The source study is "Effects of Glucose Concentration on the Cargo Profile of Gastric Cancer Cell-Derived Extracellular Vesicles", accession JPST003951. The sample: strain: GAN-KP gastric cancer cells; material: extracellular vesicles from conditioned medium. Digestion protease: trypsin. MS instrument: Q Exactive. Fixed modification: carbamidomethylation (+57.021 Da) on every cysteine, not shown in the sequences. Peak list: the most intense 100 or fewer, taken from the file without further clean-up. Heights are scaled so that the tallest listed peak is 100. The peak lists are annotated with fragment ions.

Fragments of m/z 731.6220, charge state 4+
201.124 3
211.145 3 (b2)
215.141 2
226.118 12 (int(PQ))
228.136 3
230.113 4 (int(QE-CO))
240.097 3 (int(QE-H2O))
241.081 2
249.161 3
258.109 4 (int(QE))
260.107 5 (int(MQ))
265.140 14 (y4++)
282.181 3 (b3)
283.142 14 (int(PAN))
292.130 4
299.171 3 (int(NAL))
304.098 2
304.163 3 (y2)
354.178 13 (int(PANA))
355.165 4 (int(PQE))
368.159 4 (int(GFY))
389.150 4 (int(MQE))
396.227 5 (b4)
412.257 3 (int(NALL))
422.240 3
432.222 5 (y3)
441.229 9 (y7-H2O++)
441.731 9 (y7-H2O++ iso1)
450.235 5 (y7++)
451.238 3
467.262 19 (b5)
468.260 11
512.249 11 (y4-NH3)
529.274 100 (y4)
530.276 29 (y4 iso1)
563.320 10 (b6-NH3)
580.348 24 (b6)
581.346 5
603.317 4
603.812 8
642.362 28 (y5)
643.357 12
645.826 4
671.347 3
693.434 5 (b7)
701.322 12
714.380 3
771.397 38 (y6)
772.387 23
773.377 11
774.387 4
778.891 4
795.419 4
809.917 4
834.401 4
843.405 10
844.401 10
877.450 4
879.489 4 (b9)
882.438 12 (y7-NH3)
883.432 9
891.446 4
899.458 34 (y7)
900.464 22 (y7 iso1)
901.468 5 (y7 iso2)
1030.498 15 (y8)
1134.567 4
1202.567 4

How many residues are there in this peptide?
Length: 25 residues.

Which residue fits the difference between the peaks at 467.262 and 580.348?
The interval measures 113.086 and matches leucine or isoleucine (L/I), residue mass 113.084.

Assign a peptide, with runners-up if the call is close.
LPANALLGEENKGFYYLMQELPQER
Assignment confidence: 0.99
Other candidates: -

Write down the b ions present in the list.
b2, b3, b4, b5, b6, b7 and b9.

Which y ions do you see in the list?
y2, y3, y4, y5, y6, y7 and y8.